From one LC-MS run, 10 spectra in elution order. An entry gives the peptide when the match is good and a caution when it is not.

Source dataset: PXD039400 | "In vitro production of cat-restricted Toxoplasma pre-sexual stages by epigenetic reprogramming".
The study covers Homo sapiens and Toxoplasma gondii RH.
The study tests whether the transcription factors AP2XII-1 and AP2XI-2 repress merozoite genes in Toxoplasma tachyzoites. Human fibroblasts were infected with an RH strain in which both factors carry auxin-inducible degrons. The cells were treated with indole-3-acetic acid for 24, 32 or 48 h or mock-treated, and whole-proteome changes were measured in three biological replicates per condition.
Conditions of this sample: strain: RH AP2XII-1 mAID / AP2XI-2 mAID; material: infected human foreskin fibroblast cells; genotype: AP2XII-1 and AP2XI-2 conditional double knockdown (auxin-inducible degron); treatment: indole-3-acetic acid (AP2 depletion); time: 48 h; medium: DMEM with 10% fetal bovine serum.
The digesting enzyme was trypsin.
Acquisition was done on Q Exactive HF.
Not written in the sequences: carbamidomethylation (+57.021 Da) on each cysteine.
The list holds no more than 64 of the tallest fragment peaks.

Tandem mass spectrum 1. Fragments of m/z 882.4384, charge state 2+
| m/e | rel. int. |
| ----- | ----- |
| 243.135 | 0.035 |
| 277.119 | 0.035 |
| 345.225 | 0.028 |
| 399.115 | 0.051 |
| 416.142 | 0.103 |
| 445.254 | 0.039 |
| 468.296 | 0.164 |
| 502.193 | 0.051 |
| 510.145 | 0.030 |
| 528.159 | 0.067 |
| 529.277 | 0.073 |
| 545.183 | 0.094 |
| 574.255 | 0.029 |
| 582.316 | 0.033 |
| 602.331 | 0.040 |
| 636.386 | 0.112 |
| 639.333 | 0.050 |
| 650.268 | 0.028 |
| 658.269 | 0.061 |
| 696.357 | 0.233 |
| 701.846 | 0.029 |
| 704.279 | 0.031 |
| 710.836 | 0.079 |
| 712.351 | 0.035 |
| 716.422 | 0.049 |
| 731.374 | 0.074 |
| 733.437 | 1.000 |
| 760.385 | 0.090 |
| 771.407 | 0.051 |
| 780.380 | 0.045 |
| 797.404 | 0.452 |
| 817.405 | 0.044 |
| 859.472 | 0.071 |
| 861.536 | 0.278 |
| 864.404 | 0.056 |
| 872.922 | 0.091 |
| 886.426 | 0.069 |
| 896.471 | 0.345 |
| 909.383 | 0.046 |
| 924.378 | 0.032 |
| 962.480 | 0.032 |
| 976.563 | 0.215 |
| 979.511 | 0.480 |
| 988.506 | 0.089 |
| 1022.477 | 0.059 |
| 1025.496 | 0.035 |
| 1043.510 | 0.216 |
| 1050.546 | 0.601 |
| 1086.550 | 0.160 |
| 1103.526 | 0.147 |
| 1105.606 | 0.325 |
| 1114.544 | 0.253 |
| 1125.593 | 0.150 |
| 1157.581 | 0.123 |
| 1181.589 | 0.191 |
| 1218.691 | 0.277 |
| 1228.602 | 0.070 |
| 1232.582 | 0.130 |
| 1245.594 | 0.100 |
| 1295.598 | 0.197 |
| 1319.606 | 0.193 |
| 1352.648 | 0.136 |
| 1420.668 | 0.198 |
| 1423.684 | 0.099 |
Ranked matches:
- LEVTSEDEKEAADAVR via the M+2 peak | 0.90
Modified residues: none | Explained intensity: 13% | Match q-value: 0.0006 | Order not shown by the fragments: L1-E2, A11-D13, A14-R16
Ion assignments:
1420.668  y13
1319.606  y12
1103.526  y10
1232.582  y11
872.922  precursor-NH3++
988.506  y9
710.836  y13++
731.374  y7
859.472  y8
602.331  y6
243.135  b2
345.225  y3

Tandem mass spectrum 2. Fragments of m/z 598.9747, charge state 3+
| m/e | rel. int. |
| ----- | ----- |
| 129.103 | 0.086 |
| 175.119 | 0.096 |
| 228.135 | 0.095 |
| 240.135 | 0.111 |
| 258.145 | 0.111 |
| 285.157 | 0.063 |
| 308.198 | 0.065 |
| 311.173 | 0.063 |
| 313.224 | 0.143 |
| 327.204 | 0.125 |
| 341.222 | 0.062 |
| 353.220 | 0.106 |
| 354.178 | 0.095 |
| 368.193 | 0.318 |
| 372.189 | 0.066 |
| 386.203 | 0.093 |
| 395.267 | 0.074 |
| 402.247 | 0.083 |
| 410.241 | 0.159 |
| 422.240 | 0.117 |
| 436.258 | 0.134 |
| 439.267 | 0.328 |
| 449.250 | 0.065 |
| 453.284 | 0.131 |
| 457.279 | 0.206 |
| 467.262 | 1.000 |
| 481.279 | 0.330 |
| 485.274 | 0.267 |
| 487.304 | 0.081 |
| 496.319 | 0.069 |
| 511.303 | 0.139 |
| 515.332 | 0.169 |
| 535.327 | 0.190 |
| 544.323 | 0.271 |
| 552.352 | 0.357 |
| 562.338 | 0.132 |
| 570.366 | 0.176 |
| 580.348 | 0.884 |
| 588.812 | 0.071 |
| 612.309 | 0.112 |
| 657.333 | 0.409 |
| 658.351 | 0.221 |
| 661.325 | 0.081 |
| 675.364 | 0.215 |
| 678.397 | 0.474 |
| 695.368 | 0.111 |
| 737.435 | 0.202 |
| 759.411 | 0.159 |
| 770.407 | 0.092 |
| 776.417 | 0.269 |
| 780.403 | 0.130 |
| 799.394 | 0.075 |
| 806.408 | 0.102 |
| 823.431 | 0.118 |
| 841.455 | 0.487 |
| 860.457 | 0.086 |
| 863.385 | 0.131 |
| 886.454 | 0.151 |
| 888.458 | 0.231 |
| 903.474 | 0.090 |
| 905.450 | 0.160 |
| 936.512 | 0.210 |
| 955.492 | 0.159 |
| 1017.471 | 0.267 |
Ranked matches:
- RGPSLFTEETMGPSKR via the M+2 peak | 0.99
Modified residues: none | Explained intensity: 16% | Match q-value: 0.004 | Order not shown by the fragments: R1-L5, F6-T7, P13-K15
Ion assignments:
544.323  y5
776.417  y7
1017.471  y9-NH3
888.458  b8
675.364  y6
905.450  y8
759.411  b7
511.303  b5
175.119  y1
487.304  y4

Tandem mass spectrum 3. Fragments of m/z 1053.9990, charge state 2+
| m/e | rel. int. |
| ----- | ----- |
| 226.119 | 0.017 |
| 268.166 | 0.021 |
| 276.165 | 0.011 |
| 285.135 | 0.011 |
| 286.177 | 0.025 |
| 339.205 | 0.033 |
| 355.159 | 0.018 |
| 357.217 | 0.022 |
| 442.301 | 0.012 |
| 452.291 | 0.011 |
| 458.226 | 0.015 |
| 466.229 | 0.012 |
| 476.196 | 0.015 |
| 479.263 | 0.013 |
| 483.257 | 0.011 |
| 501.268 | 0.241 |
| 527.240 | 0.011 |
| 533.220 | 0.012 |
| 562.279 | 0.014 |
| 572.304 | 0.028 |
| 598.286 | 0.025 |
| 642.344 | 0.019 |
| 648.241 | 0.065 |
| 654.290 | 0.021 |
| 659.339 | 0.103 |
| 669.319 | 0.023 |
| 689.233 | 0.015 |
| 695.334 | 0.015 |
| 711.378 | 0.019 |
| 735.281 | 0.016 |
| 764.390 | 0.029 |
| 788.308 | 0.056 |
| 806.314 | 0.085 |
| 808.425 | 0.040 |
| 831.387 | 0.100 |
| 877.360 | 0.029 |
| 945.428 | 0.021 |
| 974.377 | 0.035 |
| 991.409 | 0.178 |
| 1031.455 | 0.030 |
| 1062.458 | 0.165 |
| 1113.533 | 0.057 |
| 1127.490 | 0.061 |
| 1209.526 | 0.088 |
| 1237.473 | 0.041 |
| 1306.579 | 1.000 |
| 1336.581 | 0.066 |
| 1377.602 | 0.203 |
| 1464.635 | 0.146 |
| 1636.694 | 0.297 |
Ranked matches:
- LATALGDSAPFACGDSAPQEK via the M+1 peak | 0.99
Modified residues: only the fixed ones | Explained intensity: 78% | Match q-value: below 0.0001 | Order not shown by the fragments: L1-T3, G6-D7, G14-D15, P18-K21
Ion assignments:
1306.579  y12
1636.694  y16
501.268  y4
1377.602  y13
991.409  y9
1062.458  y10
1464.635  y14
659.339  y6
831.387  y8
1209.526  y11
974.377  y9-NH3
339.205  b4-H2O
572.304  y5
286.177  b3
357.217  b4
268.166  b3-H2O
711.378  b8-H2O
642.344  b7
355.159  PQE internal
226.119  PQ internal
476.196  PFAC internal
533.220  PFACG internal
452.291  b5-H2O
483.257  y4-H2O

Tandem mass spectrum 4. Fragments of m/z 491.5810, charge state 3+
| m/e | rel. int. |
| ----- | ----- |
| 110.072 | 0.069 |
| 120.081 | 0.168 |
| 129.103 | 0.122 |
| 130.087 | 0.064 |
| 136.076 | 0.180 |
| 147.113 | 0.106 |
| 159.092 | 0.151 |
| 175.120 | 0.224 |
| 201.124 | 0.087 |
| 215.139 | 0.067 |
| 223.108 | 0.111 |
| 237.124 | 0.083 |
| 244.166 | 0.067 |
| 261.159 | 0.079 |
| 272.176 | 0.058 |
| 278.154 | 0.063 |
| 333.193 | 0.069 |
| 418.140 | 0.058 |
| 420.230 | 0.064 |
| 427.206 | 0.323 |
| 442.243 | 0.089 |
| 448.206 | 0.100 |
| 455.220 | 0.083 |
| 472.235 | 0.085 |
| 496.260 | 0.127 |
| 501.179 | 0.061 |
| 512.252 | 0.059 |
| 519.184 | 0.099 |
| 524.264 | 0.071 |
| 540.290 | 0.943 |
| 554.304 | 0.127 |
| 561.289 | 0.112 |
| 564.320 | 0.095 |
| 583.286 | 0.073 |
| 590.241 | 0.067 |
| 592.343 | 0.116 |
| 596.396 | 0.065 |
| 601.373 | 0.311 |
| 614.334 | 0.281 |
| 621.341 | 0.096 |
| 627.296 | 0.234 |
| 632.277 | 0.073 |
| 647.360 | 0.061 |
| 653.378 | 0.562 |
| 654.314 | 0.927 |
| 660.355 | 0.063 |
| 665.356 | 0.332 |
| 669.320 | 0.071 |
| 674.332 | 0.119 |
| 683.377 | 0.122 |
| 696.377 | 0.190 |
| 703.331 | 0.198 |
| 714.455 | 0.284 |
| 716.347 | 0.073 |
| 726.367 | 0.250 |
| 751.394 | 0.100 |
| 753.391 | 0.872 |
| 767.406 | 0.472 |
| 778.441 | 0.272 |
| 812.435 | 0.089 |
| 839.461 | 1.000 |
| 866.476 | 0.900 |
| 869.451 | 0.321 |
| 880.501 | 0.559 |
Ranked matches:
- CQETLWILHDR via the M+2 peak | 0.99
Modified residues: only the fixed ones | Explained intensity: 27% | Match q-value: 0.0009 | Order not shown by the fragments: C1-E3, H9-D10
Ion assignments:
839.461  y6
540.290  y4
653.378  y5
427.206  y3
175.120  y1
159.092  imm. W
519.184  b4
632.277  b5
110.072  imm. H
420.230  y6++
501.179  b4-H2O
418.140  b3

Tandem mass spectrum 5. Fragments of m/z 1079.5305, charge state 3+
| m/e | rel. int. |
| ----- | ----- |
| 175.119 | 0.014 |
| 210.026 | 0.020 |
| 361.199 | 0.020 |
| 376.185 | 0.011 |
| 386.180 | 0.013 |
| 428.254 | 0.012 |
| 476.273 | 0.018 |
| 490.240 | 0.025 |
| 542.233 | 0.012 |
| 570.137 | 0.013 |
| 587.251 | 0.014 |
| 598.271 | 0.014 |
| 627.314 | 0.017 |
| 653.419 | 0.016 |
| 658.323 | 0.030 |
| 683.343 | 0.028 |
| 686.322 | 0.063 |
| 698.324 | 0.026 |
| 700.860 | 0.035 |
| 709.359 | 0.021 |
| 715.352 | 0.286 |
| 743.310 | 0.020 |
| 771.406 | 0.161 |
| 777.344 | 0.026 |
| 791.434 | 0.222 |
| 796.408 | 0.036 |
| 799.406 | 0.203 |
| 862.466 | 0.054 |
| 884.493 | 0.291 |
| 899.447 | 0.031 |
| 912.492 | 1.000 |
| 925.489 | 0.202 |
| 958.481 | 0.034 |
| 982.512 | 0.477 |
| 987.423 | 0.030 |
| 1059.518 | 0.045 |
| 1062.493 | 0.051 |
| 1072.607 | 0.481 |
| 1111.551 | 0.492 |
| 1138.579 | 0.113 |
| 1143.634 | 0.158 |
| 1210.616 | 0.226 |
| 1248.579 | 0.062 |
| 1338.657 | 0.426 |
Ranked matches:
- RGGDSNVLLPEAEGGSTQEGAVEGPLPQEWR via the M+1 peak | 0.98
Modified residues: none | Explained intensity: 74% | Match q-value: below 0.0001 | Order not shown by the fragments: R1-D4, S5-N6, P10-E11, A12-E13, G14-A21, P25-L26, P27-Q28
Ion assignments:
912.492  b9
1111.551  y9
982.512  y8
1338.657  b13
884.493  a9
715.352  y5
1210.616  y10
799.406  b8
925.489  y7
771.406  a8
1138.579  b11
686.322  b7
658.323  a7
698.324  y5-NH3
490.240  y3
361.199  y2
587.251  b6
175.119  y1
386.180  b4

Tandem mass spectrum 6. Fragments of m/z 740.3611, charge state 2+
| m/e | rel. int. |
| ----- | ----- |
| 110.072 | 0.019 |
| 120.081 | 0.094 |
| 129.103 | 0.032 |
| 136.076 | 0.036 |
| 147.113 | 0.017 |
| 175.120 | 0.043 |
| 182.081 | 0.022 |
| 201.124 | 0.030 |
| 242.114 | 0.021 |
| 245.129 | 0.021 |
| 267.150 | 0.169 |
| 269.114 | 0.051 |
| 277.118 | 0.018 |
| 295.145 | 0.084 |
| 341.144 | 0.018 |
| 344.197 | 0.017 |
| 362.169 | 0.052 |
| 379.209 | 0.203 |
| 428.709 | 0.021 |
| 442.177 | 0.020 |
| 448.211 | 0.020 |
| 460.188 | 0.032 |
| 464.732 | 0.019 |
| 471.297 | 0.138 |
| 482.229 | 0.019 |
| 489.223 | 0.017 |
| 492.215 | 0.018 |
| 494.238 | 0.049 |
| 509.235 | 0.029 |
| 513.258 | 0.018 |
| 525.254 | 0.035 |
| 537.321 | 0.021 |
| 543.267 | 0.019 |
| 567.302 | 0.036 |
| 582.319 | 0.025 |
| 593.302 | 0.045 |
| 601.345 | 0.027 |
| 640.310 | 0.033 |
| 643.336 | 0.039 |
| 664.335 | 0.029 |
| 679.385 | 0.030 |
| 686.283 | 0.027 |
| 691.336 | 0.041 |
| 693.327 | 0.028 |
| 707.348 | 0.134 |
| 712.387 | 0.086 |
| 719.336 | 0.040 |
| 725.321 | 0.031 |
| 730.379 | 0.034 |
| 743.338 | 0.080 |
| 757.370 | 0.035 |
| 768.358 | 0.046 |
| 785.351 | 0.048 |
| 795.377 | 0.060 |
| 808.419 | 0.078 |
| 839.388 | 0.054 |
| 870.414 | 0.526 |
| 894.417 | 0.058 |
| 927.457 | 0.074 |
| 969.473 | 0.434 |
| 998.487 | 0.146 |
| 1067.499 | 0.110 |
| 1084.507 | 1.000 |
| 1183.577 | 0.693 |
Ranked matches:
- FFVDVYNVDGFR via the M+2 peak | 0.99
Modified residues: none | Explained intensity: 65% | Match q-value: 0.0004 | Order not shown by the fragments: G10-F11
Ion assignments:
1084.507  y9
1183.577  y10
870.414  y7
969.473  y8
379.209  y3
267.150  a2
707.348  y6
120.081  imm. F
295.145  b2
362.169  FVD internal
494.238  y4
593.302  y5
175.120  y1
136.076  imm. Y
509.235  b4

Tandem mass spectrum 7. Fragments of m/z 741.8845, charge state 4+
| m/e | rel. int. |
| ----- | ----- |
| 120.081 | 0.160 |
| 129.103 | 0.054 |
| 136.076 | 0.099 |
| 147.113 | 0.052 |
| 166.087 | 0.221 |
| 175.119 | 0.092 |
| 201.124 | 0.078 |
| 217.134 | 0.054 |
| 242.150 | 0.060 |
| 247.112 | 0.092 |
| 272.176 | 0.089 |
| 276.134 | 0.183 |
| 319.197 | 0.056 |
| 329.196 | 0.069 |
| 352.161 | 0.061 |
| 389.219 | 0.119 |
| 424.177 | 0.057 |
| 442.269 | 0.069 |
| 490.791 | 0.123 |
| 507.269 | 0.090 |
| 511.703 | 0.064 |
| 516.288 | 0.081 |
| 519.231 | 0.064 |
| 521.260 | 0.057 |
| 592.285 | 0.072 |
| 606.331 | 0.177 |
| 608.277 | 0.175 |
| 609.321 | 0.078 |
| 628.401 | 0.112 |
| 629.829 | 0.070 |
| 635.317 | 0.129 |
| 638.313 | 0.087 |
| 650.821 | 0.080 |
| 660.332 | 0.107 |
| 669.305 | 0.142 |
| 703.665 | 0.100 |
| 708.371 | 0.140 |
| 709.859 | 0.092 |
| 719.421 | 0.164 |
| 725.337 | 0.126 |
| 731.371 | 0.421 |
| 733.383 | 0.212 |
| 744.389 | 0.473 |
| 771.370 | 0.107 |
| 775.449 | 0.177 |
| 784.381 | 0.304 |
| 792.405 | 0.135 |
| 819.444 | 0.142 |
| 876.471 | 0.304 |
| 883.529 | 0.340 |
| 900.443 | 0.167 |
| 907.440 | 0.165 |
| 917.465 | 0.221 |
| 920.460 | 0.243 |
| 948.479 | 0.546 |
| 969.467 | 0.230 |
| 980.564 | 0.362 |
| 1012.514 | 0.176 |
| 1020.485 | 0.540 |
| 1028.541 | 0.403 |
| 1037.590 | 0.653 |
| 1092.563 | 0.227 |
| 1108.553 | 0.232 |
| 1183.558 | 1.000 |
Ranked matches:
- VM(ox)FQLLCGGSQ(deam)HPFGHLGPPASPLVTAK via the M+1 peak | 0.60
- VM(ox)FQLLCGGSQHPFGHLGPPASPLVTAK via the M+2 peak | 0.25
The 1 Da shift has two readings: isotope or deamidation.
Ion assignments for the leading candidate:
1037.590  y11
731.371  b6-NH3
1028.541  y21++
980.564  y10
883.529  y9
1108.553  y22++
120.081  imm. F
635.317  b5
490.791  y10++
389.219  FQL internal
628.401  y6
247.112  b2
201.124  y2-NH3
442.269  y9++
319.197  y3
129.103  y1-H2O
147.113  y1

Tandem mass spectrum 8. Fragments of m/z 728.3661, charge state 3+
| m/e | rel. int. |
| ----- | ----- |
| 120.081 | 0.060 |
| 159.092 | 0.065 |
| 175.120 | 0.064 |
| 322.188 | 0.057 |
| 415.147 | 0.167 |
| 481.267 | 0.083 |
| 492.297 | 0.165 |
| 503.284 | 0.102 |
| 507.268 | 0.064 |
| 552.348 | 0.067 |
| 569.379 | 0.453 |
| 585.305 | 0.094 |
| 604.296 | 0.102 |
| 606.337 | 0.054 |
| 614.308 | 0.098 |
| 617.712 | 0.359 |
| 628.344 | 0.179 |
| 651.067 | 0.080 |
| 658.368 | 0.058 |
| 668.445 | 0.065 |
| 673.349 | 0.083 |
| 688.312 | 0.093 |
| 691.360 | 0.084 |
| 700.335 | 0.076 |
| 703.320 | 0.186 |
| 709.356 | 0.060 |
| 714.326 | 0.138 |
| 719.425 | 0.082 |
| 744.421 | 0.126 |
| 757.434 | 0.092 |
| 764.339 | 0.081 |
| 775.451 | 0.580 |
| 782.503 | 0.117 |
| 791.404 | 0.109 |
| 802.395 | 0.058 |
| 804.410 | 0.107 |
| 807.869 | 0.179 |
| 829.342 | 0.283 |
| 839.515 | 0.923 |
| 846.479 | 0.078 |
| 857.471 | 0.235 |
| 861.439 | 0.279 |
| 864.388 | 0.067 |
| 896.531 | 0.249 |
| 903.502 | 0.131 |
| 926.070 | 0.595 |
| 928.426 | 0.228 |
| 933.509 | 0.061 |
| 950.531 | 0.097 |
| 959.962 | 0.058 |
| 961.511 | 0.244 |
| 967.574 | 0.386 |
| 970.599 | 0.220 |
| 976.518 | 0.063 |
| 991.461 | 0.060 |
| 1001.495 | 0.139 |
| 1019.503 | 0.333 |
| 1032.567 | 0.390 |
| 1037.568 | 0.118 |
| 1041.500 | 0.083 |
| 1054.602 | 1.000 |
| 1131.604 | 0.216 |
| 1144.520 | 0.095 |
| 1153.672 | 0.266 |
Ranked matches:
- ITVTEFIETEGTGSLNDVEK via the M+1 peak | 0.80
Ion assignments:
1019.503  y10
861.439  y8
1001.495  y10-H2O
804.410  y7
604.296  y5
691.360  b6
673.349  b6-H2O
933.509  b8
120.081  imm. F

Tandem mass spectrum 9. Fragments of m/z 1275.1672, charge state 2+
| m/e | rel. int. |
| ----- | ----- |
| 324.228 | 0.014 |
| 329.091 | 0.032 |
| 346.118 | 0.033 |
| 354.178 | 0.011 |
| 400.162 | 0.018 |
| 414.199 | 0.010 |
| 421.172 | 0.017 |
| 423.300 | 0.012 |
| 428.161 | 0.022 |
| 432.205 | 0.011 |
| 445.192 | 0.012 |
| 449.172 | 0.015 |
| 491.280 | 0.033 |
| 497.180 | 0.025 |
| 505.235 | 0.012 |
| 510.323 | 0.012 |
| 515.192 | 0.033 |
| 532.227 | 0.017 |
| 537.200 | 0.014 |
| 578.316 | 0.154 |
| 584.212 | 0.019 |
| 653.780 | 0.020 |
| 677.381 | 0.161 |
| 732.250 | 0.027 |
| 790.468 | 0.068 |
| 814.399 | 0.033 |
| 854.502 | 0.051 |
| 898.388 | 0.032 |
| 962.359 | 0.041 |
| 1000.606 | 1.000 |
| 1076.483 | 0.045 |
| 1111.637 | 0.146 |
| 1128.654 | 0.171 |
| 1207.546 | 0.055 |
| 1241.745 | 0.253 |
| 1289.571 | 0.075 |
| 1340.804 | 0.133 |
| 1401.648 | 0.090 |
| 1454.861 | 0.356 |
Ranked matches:
- QGCVSSM(ox)VDINVLQPLLVSSSAVK via the M+2 peak | 0.99
Modified residues: oxidation on M7 | Explained intensity: 87% | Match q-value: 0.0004 | Order not shown by the fragments: Q1-C3, S6-I10, P15-L16, S20-K24
Ion assignments:
1000.606  y10
1454.861  y14
1241.745  y12
1128.654  y11
677.381  y7
578.316  y6
1111.637  y11-NH3
1340.804  y13
1401.648  b13-H2O
1289.571  b12-NH3
790.468  y8
962.359  b9-H2O
346.118  b3
491.280  y5
515.192  b5-NH3
329.091  b3-NH3
428.161  b4-NH3
532.227  b5
449.172  SM(ox)VD internal
324.228  PLL internal
423.300  PLLV internal
445.192  b4

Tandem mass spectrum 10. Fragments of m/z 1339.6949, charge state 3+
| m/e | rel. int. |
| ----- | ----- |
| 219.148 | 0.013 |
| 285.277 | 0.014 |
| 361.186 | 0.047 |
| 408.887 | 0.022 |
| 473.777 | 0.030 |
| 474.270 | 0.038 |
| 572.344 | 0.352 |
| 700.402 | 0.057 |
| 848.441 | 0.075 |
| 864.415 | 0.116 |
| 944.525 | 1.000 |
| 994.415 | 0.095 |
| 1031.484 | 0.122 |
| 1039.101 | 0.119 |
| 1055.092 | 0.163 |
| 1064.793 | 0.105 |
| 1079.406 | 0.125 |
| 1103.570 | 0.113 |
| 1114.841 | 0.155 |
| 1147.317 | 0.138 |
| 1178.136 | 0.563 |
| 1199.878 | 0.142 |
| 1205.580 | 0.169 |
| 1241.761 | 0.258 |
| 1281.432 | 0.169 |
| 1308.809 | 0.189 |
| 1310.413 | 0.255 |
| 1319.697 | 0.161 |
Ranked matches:
- FVNLLGDNLYPHGVTSAVDPLWQSAFEVPFGAPSLQK via the M+3 peak | 0.55
Ion assignments:
944.525  y9
572.344  y5
1319.697  y12
1103.570  b21-NH3++
700.402  y7
361.186  b3
474.270  b4
219.148  a2